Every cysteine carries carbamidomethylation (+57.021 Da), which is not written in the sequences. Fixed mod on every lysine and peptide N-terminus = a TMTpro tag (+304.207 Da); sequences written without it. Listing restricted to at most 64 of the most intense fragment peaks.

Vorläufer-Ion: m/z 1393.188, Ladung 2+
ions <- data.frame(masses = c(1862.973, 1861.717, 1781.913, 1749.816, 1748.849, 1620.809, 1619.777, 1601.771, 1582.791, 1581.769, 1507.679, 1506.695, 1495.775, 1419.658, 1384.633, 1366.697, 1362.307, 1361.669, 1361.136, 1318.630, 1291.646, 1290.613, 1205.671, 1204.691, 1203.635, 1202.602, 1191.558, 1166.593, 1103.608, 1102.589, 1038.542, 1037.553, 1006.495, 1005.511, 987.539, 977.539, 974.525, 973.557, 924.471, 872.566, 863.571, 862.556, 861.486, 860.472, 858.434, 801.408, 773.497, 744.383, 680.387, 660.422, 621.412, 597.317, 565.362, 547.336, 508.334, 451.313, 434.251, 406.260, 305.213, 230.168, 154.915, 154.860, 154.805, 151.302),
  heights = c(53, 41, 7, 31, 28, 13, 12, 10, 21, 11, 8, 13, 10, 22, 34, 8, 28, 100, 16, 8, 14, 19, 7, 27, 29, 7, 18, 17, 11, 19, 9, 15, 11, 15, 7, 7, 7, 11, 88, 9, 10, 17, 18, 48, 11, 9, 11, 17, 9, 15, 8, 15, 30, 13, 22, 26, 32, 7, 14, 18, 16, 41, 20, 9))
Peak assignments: 305.213 -> cleaved tag, 406.260 -> a1, 434.251 -> b1, 451.313 -> y1, 565.362 -> y2, 597.317 -> b2, 680.387 -> y3, 744.383 -> b3, 801.408 -> b4, 858.434 -> b5, 860.472 -> y5-CH4SO, 924.471 -> y5, 973.557 -> y6-CH4SO, 1005.511 -> b6, 1037.553 -> y6, 1166.593 -> y7, 1191.558 -> b8, 1290.613 -> b9, 1366.697 -> y9, 1419.658 -> b10, 1495.775 -> y10, 1506.695 -> b11, 1601.771 -> b12-H2O, 1619.777 -> b12, 1748.849 -> b13
Sequence: EYFGGFGEVESIELPM[+15.9949]DNK
Probability correct: 99%
Other candidates: none in contention
Monoisotopic mass: 2784.3813 Da
Share of listed intensity explained: 40%
Bond coverage: 16 of 18
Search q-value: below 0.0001
Order not shown by the fragments: G7-E8, P15-M16

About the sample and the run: Species listed for the study: Homo sapiens and Bos taurus. The sample: strain: Expi293; material: cell line tryptic peptides; treatment: Tris quench. Digestion protease: trypsin. Note that the data were acquired on Orbitrap Ascend with HCD fragmentation.